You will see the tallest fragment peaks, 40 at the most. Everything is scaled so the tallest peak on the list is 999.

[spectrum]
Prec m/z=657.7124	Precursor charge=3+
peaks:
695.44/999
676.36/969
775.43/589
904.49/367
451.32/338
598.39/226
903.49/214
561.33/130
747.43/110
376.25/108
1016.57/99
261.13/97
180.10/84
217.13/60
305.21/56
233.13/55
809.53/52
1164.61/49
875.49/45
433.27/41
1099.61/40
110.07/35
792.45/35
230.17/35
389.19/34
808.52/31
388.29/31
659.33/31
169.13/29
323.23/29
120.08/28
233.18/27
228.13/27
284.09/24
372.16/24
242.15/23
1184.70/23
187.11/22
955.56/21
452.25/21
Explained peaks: y1 +K(+304.21) = 451.32 | y2 +F = 598.39 | y3 +P = 695.44 | y4 +I = 808.52 | y5 +M(+15.99) = 955.56 | b1 +(+304.21)-A = 376.25 | b2 +G = 433.27 | b3 +Q = 561.33 | b4 +D = 676.36 | b5 +V = 775.43 | b6 +Q = 903.49 | b7 +I = 1016.57 | b4-NH3 = 659.33 | b8-CH4SO = 1099.61 | a5 = 747.43 | a6 = 875.49 | int. VQ = 228.13 | int. IM(+15.99)-CO = 233.13 | int. QI = 242.15 | int. IM(+15.99) = 261.13 | int. QIM(+15.99) = 389.19 | immonium F = 120.08 | tag ion = 305.21
Rank 1: (+304.21)-AGQDVQIM(+15.99)IPFK(+304.21)
Confidence: high
Calculated monoisotopic mass: 1970.1156 Da
Error: -0.1 ppm
Cleavages seen: 11 of 11
Protein match: Titin (TTN, A0A9F5I8Y1)
Protein's organism: Python bivittatus
Observed mass: 1970.115 Da

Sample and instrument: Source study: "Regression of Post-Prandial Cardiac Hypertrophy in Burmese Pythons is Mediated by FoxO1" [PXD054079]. The material is from Python bivittatus. Sample conditions: material: heart ventricle tissue; mixed: pooled feeding timepoints (TMT multiplex). Proteolytic enzyme: trypsin. Tandem mass spectra were obtained on Q Exactive HF-X. Processing: isotope clusters collapsed and converted to charge 1; other peaks left as measured.